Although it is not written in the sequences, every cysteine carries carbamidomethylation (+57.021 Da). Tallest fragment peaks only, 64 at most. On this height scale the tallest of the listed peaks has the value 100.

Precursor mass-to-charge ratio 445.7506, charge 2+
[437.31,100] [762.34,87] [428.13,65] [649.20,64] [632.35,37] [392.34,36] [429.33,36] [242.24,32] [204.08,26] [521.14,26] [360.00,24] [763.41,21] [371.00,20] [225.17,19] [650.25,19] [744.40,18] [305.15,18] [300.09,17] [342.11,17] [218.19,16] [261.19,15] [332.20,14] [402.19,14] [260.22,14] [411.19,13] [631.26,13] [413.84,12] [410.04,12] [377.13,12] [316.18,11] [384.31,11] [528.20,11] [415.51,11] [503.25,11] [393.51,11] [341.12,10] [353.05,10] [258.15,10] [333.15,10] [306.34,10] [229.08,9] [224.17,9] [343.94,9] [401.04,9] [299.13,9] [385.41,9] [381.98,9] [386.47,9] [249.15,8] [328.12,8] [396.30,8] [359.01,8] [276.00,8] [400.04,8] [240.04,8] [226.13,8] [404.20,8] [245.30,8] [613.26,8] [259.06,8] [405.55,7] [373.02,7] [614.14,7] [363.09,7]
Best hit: KLQESTGK
Chance of being right: 99%
Molecular formula: C37H67N11O14
Calculated mass: 889.4869 Da
Precursor mass error: -0.3 ppm
Backbone bonds with an ion: 7 of 7
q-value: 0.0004
Neutral mass: 889.487 Da
Fragment annotation: 762.34: y7 | 649.20: y6 | 392.34: y4 | 242.24: b2 | 204.08: y2 | 521.14: y5 | 763.41: y7+i | 225.17: b2-NH3 | 650.25: y6+i | 744.40: b7 | 305.15: y3 | 342.11: a3 | 393.51: y4+i | 353.05: b3-NH3 | 224.17: b2-H2O

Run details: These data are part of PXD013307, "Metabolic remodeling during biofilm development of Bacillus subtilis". Origin (species): Bacillus subtilis subsp. subtilis NCIB 3610 = ATCC 6051 = DSM 10. Conditions of this sample: strain: NCIB 3610; material: pellicle biofilm cells; time: 32 h. Cleavage enzyme: trypsin. How were the ions fragmented? By HCD. Fragment tolerance: 0.5 m/z.